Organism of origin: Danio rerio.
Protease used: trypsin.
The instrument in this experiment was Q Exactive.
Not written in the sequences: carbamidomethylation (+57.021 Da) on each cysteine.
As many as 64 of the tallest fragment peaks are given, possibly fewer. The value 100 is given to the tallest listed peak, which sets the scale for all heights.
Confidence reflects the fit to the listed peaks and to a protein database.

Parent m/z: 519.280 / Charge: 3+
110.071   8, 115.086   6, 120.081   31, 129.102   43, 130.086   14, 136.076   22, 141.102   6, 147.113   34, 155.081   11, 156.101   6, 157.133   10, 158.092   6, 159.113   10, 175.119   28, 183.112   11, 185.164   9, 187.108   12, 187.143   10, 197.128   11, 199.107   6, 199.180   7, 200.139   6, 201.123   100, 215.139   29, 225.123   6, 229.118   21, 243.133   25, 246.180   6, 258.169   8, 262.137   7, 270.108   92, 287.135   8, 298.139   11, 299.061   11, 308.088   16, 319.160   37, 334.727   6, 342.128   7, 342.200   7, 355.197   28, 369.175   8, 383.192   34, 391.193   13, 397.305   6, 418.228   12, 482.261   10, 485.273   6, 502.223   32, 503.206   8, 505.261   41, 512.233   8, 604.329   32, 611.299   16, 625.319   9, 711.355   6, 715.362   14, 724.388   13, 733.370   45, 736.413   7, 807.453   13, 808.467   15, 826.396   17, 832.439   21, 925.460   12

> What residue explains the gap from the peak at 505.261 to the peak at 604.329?
The peaks are 99.068 apart, matching valine (V) with residue mass 99.068.

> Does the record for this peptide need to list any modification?
None.

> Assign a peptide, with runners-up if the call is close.
* EIVPGDIVEVSVGDK: 0.99

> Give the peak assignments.
PGD internal = 270.108 | y7 = 733.370 | y1-H2O = 129.102 | y5 = 505.261 | y3 = 319.160 | PGDI internal = 383.192 | y1 = 147.113 | y6 = 604.329 | a2 = 215.139 | b2 = 243.133 | y8 = 832.439 | b6 = 611.299 | y7-H2O = 715.362 | y1-NH3 = 130.086 | b7 = 724.388 | y4 = 418.228 | PGDIV internal = 482.261 | VPGD internal = 369.175 | b3 = 342.200 | y2 = 262.137 | b2-H2O = 225.123

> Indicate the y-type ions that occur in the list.
y1, y2, y3, y4, y5, y6, y7 and y8.